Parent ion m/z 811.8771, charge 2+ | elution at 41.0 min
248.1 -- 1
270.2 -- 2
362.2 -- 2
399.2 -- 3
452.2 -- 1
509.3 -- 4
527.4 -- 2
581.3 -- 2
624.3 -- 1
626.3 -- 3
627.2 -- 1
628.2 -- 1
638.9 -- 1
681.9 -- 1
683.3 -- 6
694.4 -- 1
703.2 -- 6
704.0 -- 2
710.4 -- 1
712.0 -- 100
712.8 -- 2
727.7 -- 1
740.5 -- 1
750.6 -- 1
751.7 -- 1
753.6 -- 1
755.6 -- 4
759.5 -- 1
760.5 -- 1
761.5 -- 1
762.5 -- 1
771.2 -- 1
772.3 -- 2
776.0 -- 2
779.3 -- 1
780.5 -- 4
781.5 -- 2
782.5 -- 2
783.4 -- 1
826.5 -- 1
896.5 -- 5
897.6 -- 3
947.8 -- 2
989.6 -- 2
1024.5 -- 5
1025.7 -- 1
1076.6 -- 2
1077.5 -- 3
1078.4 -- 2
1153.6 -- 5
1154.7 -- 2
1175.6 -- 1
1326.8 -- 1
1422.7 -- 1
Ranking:
1. LSPGDEQVNC(+71.04)FNTK | highly likely
Mods: propionamide on C10 | Formula: C68H107N19O25S | Calculated mass: 1621.7406 Da | Precursor error: -0.6 ppm | Bond coverage: 7 of 13 | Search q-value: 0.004 | Observed mass: 1621.740 Da
Fragment assignments:
  270.2 a3
  509.3 y4
  683.3 y5
  712.0 y12^2
  755.6 y13^2
  780.5 y6-NH3
  781.5 y6-NH3 isotope
  896.5 y7
  897.6 y7 isotope
  1024.5 y8
  1153.6 y9
  1154.7 y9 isotope

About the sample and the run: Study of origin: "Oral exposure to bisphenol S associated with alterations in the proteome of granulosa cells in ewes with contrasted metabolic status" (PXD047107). Biological source: Ovis aries. Recorded for this sample: strain: Ile-de-France; material: granulosa cells from preovulatory follicles; fraction: gel band 1. Cleavage enzyme: trypsin. Acquisition instrument: LTQ Orbitrap Velos. Low-resolution MS/MS; allow 0.5 m/z on fragment masses.